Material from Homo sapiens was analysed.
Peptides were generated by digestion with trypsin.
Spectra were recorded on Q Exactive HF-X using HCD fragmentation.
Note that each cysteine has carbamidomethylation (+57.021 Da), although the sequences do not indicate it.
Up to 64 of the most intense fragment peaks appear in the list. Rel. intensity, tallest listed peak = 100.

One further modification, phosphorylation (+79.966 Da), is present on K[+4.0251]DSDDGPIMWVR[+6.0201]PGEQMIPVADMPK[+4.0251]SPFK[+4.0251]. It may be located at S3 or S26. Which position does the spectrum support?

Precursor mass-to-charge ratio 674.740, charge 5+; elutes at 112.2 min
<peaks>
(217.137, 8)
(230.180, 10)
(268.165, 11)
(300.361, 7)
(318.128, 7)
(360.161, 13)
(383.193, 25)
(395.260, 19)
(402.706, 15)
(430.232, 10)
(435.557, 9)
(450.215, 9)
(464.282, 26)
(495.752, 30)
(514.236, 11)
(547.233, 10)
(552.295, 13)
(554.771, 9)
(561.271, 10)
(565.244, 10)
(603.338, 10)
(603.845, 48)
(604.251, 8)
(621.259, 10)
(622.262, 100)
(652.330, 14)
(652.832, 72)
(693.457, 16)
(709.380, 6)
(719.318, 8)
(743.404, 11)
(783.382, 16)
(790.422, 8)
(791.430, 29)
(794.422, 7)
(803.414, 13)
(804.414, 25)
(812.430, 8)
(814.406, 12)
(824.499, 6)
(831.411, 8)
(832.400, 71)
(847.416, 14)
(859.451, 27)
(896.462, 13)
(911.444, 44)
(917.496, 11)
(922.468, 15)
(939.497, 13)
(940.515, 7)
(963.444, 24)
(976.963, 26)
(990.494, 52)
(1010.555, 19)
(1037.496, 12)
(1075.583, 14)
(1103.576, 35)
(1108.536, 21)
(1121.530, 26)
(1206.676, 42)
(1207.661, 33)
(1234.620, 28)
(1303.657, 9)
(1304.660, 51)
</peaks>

Position of the modification: S26. Written out: K[+4.0251]DSDDGPIMWVR[+6.0201]PGEQMIPVADMPK[+4.0251]S[+79.9663]PFK[+4.0251]. Fits S26, not S3: b6 at 622.262, y11++ at 652.832 and b8 at 832.400.

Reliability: 0.99
Fragment annotation: 230.180 PK[+4.0251] internal; 268.165 GPI internal; 318.128 MW internal; 360.161 b7++; 383.193 DGPI internal; 395.260 y3; 435.557 y11+++; 450.215 b4; 464.282 y4-H3PO4; 514.236 PVADM internal; 547.233 b5-H2O; 554.771 y9++; 565.244 b5; 603.845 y11-H3PO4++; 604.251 b6-H2O; 622.262 b6; 652.832 y11++; 693.457 y6-H3PO4; 709.380 y12++; 719.318 b7; 791.430 y6; 824.499 y7-H3PO4; 832.400 b8; 847.416 b15++; 911.444 b16++; 922.468 y7; 963.444 b9; 976.963 b17++; 1010.555 y9-H3PO4; 1037.496 y8; 1108.536 y9; 1206.676 y11-H3PO4; 1304.660 y11